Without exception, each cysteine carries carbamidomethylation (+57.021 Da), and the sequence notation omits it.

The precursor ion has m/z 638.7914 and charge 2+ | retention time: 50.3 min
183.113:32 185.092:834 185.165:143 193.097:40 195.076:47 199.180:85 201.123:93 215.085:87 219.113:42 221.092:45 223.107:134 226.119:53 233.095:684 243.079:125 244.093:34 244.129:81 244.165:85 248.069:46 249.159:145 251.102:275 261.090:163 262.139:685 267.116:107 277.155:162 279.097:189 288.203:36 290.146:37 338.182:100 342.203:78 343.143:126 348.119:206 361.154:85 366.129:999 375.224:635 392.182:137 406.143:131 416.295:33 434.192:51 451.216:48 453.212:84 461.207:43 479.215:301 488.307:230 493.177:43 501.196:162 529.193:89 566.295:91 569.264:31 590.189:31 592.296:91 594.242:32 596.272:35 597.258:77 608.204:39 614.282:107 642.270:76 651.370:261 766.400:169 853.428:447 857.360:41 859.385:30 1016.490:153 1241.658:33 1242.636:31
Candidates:
#1 EMYSDYLLDK: 99%
Calculated monoisotopic mass: 1275.5693 Da
Error: -0.8 ppm
Matched intensity: 57%
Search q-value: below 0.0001
From protein: Dynein heavy chain (LMXM_13_1650, E9API9)
Protein positions: 1127-1136
Measured neutral mass: 1275.568 Da
Order taken from the database: E1-M2, D9-K10
Annotated peaks:
183.113 32 n/a
185.092 834 n/a
185.165 143 n/a
193.097 40 n/a
195.076 47 n/a
199.180 85 n/a
201.123 93 n/a
215.085 87 n/a
219.113 42 n/a
221.092 45 n/a
223.107 134 n/a
226.119 53 n/a
233.095 684 a2
243.079 125 b2-H2O
244.093 34 n/a
244.129 81 y2-H2O
244.165 85 n/a
248.069 46 n/a
249.159 145 n/a
251.102 275 n/a
261.090 163 b2
262.139 685 y2
267.116 107 n/a
277.155 162 n/a
279.097 189 n/a
288.203 36 n/a
290.146 37 n/a
338.182 100 n/a
342.203 78 internal LLD
343.143 126 n/a
348.119 206 internal YSD-H2O
361.154 85 n/a
366.129 999 internal YSD
375.224 635 y3
392.182 137 internal DYL
406.143 131 b3-H2O
416.295 33 n/a
434.192 51 n/a
451.216 48 n/a
453.212 84 n/a
461.207 43 n/a
479.215 301 internal SDYL
488.307 230 y4
493.177 43 b4-H2O
501.196 162 n/a
529.193 89 internal YSDY
566.295 91 n/a
569.264 31 n/a
590.189 31 n/a
592.296 91 n/a
594.242 32 n/a
596.272 35 n/a
597.258 77 n/a
608.204 39 b5-H2O
614.282 107 n/a
642.270 76 n/a
651.370 261 y5
766.400 169 y6
853.428 447 y7
857.360 41 n/a
859.385 30 n/a
1016.490 153 y8
1241.658 33 n/a
1242.636 31 n/a

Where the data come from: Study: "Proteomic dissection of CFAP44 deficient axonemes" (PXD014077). Organism: Leishmania mexicana MHOM/GT/2001/U1103. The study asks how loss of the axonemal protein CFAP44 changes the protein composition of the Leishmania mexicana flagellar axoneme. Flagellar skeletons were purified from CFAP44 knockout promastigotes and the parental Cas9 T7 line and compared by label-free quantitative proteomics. Experimental condition: strain: MHOM/GT/2001/U1103 Cas9 T7; material: flagellar skeletons (axonemes) of promastigotes; genotype: parental (Cas9 T7); extract: detergent- and salt-insoluble flagellar skeleton fraction. Digestion: trypsin. Data were collected with HCD fragmentation on Q Exactive.